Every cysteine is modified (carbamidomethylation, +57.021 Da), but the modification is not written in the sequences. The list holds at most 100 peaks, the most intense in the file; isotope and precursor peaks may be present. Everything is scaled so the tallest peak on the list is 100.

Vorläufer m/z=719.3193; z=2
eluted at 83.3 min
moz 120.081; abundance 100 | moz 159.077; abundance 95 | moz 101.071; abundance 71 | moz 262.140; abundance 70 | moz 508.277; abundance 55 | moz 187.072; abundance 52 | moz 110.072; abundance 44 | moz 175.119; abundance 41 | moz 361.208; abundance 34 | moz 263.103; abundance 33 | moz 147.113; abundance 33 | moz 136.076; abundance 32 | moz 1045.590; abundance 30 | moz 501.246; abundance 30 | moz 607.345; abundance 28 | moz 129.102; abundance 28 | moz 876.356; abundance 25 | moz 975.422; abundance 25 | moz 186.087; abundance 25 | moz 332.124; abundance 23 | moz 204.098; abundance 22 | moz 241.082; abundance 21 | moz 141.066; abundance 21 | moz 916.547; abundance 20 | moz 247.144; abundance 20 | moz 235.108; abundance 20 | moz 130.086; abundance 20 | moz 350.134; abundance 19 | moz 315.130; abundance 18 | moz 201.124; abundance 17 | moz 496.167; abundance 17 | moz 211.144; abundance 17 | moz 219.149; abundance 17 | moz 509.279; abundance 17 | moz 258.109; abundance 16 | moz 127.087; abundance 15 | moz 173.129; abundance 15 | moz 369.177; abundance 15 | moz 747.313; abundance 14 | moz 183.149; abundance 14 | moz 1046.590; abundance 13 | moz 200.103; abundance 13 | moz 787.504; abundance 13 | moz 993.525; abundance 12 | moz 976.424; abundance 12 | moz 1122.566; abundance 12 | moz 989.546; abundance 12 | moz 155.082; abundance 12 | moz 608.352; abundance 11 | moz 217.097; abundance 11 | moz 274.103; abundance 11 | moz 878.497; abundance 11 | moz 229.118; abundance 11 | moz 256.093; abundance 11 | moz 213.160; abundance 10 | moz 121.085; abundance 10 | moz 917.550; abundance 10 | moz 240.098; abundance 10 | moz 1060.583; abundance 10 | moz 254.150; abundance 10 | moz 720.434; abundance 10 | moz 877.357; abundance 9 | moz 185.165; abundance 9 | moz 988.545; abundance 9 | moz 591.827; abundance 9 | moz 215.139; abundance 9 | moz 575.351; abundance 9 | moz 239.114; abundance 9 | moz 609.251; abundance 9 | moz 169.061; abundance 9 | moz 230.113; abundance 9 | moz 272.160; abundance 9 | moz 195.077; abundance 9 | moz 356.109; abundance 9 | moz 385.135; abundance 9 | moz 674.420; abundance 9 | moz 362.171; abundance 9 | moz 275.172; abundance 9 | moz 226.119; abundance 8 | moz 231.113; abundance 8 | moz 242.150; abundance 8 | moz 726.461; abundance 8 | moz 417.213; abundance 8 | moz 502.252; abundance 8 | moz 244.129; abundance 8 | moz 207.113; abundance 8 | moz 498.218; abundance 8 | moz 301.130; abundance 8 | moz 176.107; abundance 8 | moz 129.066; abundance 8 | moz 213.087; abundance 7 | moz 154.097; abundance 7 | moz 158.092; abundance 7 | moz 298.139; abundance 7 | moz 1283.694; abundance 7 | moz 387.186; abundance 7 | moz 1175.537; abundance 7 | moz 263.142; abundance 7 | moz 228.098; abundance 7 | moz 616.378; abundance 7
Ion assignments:
  175.12 y1
  501.25 y3
  747.31 y5
  876.36 y6
  975.42 y7
  1175.54 y9
  263.10 b2
  350.13 b3
  158.09 y1-NH3
  332.12 b3-H2O
  235.11 a2
  120.08 immonium F
  136.08 immonium Y
  121.09 immonium F isotope
  502.25 y3 isotope
  877.36 y6 isotope
  976.42 y7 isotope
Assignment: FDSLVEMDYYR (99%)
Chemical formula: C65H92N14O21S
Calculated mass: 1436.6282 Da
Precursor error: -2.9 ppm
Explained intensity: 23%
Bond coverage: 7 of 10
Protein: Aconitate hydratase A (acnA, P63433)
Taxon: Staphylococcus aureus
Neutral mass: 1436.624 Da
Order taken from the database: F1-D2, M7-D8

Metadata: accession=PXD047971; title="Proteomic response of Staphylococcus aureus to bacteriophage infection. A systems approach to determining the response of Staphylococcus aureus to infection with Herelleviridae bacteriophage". The origin of the sample is Staphylococcus aureus. Conditions of this sample: strain: SA191REV (sequence type 239); material: cells; medium: LB. Proteolysis: trypsin. These spectra were measured on Q Exactive HF.